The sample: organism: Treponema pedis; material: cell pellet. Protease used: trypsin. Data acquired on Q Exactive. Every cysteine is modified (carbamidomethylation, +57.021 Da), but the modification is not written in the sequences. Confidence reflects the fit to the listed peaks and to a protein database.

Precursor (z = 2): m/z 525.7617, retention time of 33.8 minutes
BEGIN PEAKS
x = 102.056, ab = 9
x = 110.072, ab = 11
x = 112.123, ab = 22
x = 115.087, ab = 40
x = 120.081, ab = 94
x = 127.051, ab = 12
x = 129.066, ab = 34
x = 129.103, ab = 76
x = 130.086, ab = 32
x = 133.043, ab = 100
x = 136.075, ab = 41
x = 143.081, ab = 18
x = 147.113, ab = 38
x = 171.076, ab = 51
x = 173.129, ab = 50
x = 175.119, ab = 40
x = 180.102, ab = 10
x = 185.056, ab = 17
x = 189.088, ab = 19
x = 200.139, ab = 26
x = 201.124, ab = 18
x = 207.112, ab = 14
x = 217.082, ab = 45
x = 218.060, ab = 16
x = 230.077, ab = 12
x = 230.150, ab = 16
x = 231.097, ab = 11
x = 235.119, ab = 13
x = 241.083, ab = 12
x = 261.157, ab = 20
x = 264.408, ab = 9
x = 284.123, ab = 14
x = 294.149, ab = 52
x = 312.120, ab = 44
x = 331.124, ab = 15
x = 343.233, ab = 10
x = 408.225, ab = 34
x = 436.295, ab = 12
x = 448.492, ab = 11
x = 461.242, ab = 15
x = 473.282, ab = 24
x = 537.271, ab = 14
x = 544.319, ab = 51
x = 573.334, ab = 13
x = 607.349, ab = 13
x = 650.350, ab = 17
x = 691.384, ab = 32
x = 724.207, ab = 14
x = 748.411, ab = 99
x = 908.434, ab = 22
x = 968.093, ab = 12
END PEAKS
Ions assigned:
175.12 y1 +R
473.28 y4 +ANL
544.32 y5 +A
691.38 y6 +F
748.41 y7 +G
908.43 y8 +C
143.08 b2 +AA
115.09 a2
120.08 Imm-F
133.04 Imm-C(cam)
Sequences that fit:
  AACGFAANLR, near certain
Modified residues: only the fixed ones
Chemical formula: C44H71N15O13S
Precursor mass error: +1.1 ppm
Explained intensity: 36%
Bonds covered: 6 of 9
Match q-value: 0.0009